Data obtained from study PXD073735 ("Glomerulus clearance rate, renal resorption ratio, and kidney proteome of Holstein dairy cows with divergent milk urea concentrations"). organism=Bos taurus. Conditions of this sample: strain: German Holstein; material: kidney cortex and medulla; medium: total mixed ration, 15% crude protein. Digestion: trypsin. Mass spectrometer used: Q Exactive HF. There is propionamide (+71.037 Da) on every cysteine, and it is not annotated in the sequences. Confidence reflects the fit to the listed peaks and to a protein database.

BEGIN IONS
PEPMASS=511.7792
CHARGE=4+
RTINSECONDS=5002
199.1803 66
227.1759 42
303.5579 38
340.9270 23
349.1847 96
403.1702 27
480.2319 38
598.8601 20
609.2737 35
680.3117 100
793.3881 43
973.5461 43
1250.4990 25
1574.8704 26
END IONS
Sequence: LLIEHQGISFLLAEMAMK
Estimated confidence: very likely
Mods: none
Molecular formula: C93H154N22O25S2
Monoisotopic mass: 2043.0897 Da
Error: -1.0 ppm
Cleavages seen: 5 of 17
Organism: Bos taurus
Fragment assignments: y4 (480.2319) | y5 (609.2737) | y6 (680.3117) | y7 (793.3881) | b2 (227.1759) | b9-H2O (973.5461) | a2 (199.1803)